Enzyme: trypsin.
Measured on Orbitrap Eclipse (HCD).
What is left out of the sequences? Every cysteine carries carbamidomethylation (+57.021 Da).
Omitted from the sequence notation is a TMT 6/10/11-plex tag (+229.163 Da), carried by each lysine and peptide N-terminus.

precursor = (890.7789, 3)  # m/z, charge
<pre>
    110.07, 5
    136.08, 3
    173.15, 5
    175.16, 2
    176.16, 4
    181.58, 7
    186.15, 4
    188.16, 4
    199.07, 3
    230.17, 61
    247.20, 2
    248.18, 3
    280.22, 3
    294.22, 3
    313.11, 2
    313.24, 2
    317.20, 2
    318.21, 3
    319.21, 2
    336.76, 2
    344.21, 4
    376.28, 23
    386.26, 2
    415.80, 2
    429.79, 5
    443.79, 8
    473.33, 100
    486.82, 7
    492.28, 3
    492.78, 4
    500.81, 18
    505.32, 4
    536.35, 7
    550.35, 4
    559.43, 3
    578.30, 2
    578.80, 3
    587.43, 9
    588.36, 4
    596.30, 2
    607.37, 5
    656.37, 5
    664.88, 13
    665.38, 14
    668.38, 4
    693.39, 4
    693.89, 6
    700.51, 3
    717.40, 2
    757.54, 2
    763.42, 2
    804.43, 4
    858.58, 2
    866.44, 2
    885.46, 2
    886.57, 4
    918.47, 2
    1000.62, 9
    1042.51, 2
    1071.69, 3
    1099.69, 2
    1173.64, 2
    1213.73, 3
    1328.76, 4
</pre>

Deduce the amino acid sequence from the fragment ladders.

Precursor (3+) at m/z 890.7789: neutral mass 2669.315 Da.

Starting from water plus a proton (19.018), the y series reads from the C-terminus:
y1 376.28: +357.26 = K(+229.16)
y2 473.33: +97.05 = P
y3 588.36: +115.03 = D
y4 717.40: +129.04 = E
y5 804.43: +87.03 = S
y6 918.47: +114.04 = N
Intact peptide (MH+) less the final y ion: 1751.85 = unidentified residues

b series, read from the N-terminus, starting from a proton (1.007):
b1 587.43: +586.42 = K(+229.16) with the terminal +229.16
b2 700.51: +113.08 = L/I
b3 757.54: +57.03 = G
b4 886.57: +129.03 = E
b5 1000.62: +114.05 = N
b6 1099.69: +99.07 = V
b7 1213.73: +114.04 = N
b8 1328.76: +115.03 = D

The complement of y 918.47 lies 424.10 from b 1328.76: unidentified residues

That gives KLGENVND[424.10]NSEDPK; these steps do not settle the rest. L stands for leucine or isoleucine, which have the same mass.

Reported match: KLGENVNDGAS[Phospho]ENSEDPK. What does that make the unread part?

- GAS[Phospho]E: calculated 424.100, observed 424.10
Its calculated mass is 2669.315 Da, and the precursor gives 2669.315.

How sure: firm
Identified fragments: [(230.17, "whole tag"), (294.22, "b(1)++"), (376.28, "y(1)"), (443.79, "b(4)++"), (473.33, "y(2)"), (500.81, "b(5)++"), (550.35, "b(6)++"), (559.43, "a(1)"), (587.43, "b(1)"), (588.36, "y(3)"), (607.37, "b(7)++"), (656.37, "b(8)-NH3++"), (664.88, "b(8)++"), (665.38, "b(8)++ isotope"), (693.39, "b(9)++"), (693.89, "b(9)++ isotope"), (700.51, "b(2)"), (717.40, "y(4)"), (757.54, "b(3)"), (763.42, "b(11)-H3PO4++"), (804.43, "y(5)"), (858.58, "a(4)"), (886.57, "b(4)"), (918.47, "y(6)"), (1000.62, "b(5)"), (1071.69, "a(6)"), (1099.69, "b(6)"), (1213.73, "b(7)"), (1328.76, "b(8)")]